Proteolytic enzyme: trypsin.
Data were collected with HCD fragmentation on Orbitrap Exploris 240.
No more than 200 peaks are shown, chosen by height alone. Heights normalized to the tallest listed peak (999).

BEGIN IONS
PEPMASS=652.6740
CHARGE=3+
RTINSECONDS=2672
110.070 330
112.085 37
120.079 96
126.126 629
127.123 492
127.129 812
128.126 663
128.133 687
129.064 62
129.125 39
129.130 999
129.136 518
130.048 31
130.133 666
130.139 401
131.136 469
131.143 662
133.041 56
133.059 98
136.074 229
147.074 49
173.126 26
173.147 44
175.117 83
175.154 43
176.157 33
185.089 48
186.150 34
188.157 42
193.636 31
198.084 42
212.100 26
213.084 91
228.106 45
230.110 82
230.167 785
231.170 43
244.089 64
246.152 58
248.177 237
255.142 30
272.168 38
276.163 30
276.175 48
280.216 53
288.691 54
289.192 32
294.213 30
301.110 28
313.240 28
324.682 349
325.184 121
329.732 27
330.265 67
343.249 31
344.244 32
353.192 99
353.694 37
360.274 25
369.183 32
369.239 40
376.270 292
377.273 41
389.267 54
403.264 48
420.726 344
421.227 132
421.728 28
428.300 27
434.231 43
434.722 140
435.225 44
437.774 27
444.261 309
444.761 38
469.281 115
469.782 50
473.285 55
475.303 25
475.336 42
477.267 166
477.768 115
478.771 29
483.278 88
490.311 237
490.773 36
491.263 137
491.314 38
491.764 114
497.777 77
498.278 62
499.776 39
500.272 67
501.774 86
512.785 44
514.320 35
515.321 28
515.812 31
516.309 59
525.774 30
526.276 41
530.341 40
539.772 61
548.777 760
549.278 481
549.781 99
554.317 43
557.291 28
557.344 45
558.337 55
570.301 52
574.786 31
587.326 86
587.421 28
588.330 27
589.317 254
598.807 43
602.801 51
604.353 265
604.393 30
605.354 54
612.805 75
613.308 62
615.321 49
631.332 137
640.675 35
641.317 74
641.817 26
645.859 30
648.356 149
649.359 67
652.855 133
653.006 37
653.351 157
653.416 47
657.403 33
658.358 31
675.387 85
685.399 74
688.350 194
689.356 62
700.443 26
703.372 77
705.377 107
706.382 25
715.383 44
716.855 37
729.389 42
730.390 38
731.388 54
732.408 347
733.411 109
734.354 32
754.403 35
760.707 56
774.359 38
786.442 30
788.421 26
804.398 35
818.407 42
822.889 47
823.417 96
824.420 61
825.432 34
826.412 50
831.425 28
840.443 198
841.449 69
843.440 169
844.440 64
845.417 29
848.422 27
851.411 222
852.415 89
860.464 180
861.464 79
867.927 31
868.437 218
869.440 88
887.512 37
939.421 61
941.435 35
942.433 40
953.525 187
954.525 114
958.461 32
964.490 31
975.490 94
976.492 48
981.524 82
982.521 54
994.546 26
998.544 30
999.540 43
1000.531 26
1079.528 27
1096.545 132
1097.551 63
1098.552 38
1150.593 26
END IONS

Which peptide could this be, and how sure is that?
[TMT6plex]-RFDGYLN[Deamidated]QGANNK[TMT6plex] [very high, 99%]

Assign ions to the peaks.
y1 at 376.270, y2 at 490.311, y3 at 604.353, y4 at 675.387, y5 at 732.408, y6 at 860.464, y7 at 975.490, b1++ at 193.636, b3 at 648.356, b3++ at 324.682, b4 at 705.377, b4++ at 353.192, b5 at 868.437, b5++ at 434.722, b6 at 981.524, b6++ at 491.263, b7 at 1096.545, b7++ at 548.777, b8++ at 612.805, b9++ at 641.317, y2-NH3 at 473.285, y3-NH3 at 587.326, y4-NH3 at 658.358, y5-NH3 at 715.383, y6-NH3 at 843.440, y7-NH3 at 958.461, b2-NH3 at 516.309, b3-NH3 at 631.332, b4-NH3 at 688.350, b5-NH3 at 851.411, b6-NH3 at 964.490, b7-NH3 at 1079.528, b7-H2O++ at 539.772, a5 at 840.443, a6 at 953.525, int GA at 129.064, int N[Deamidated]Q at 244.089, int N[Deamidated]QG at 301.110, Imm-R-NH3 at 112.085, Imm-F at 120.079, Imm-Y at 136.074, whole tag at 230.167, tag reporter at 126.126, tag reporter at 127.123, tag reporter at 127.129, tag reporter at 128.126, tag reporter at 128.133, tag reporter at 129.125, tag reporter at 129.130, tag reporter at 129.136, tag reporter at 130.133, tag reporter at 130.139, tag reporter at 131.136, tag reporter at 131.143, whole tag iso1 at 231.170, b3++ iso1 at 325.184, b4++ iso1 at 353.694, y1 iso1 at 377.273, b5++ iso1 at 435.225, y2 iso1 at 491.314, b6++ iso1 at 491.764, b7++ iso1 at 549.278, b7++ iso2 at 549.781, y3-NH3 iso1 at 588.330, y3 iso1 at 605.354, b8++ iso1 at 613.308, b9++ iso1 at 641.817, b3 iso1 at 649.359, b4-NH3 iso1 at 689.356, b4 iso1 at 706.382, y5 iso1 at 733.411, a5 iso1 at 841.449, y6-NH3 iso1 at 844.440, b5-NH3 iso1 at 852.415, y6 iso1 at 861.464, b5 iso1 at 869.440, a6 iso1 at 954.525, y7 iso1 at 976.492, b6 iso1 at 982.521, b7 iso1 at 1097.551, b7 iso2 at 1098.552